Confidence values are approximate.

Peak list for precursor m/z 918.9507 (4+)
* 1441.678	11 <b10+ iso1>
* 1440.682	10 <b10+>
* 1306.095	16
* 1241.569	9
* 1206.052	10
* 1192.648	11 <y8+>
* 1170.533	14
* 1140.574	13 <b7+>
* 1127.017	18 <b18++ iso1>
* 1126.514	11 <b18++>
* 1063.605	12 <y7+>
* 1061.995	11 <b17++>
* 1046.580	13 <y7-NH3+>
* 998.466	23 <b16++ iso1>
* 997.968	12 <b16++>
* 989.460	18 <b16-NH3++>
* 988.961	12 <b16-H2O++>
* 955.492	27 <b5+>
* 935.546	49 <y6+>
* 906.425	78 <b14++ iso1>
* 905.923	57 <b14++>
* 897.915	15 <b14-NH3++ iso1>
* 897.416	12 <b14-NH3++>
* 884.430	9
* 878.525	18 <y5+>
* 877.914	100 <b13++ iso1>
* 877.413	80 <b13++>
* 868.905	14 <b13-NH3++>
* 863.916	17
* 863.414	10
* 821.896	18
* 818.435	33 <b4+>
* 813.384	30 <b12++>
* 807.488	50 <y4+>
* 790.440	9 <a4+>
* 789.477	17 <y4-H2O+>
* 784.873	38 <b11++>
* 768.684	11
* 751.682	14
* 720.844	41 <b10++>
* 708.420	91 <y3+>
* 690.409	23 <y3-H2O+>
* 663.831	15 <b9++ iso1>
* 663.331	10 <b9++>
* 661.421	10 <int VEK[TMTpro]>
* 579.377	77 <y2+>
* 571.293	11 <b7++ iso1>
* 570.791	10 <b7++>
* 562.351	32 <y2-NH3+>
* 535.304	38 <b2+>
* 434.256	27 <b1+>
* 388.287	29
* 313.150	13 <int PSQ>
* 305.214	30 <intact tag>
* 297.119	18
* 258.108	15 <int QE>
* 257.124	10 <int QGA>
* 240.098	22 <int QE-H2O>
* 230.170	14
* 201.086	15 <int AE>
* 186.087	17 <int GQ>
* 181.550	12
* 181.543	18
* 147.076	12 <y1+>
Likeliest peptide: [TMTpro]-ETPWHGQGQDQGQGPSQESAAEQGAVEK[TMTpro]Q
Certainty: 0.99
Other contenders: none
Chemical formula: C142[13C]14H240N42[15N]4O56
Calculated mass: 3671.7697 Da
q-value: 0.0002
Protein's organism: Mus musculus
Order not shown by the fragments: P3-W4, G6-Q7, G8-Q9, P15-S16, S19-A21

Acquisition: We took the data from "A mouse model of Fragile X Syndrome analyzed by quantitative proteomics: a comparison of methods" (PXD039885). Sample source (organism): Mus musculus. Digestion was done with trypsin. For these measurements the instrument was Orbitrap Eclipse and fragmentation was done by HCD.